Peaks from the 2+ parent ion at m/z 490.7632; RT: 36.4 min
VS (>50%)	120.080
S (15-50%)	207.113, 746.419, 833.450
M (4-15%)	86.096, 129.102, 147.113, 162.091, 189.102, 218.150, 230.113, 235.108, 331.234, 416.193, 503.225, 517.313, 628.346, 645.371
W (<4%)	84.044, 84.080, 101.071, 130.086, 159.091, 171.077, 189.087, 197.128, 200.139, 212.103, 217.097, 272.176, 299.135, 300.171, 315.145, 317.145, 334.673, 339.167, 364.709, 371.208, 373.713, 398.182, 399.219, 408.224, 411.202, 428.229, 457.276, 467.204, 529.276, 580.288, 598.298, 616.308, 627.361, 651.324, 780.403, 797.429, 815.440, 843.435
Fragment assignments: y1 +K = 147.11; y2 +A = 218.15; y3 +L = 331.23; y4 +W = 517.31; y5 +Q = 645.37; y6 +T = 746.42; y6^2 = 373.71; y7 +S = 833.45; b2 +FS = 235.11; y1-H2O = 129.10; y1-NH3 = 130.09; y2-H2O = 200.14; y5-NH3 = 628.35; y6-H2O^2 = 364.71; y7-H2O = 815.44; y7-H2O^2 = 408.22; b2-H2O = 217.10; a2 = 207.11; int. ST-H2O = 171.08; int. ST = 189.09; int. TQ-H2O = 212.10; int. TQ = 230.11; int. WL-CO = 272.18; int. STQ-H2O = 299.14; int. WL = 300.17; int. QW = 315.15; int. STQ = 317.15; int. WLA = 371.21; int. TQW-H2O = 398.18; int. TQW = 416.19; int. QWL = 428.23; int. STQW = 503.23; int. TQWL = 529.28; imm. Q-NH3 = 84.04; imm. K-NH3 = 84.08; imm. L/I = 86.10; imm. Q = 101.07; imm. F = 120.08; imm. W = 159.09
Sequence: FSTQWLAK
Estimated confidence: confident, 99%
Error: -0.9 ppm
Bonds covered: 7 of 7
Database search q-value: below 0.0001
Precursor neutral mass: 979.512 Da

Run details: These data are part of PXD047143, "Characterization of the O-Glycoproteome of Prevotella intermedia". Species: Prevotella intermedia ATCC 25611 = DSM 20706. Sample conditions: strain: ATCC 25611. The sample was digested using trypsin. The spectra were recorded on Orbitrap Fusion Lumos.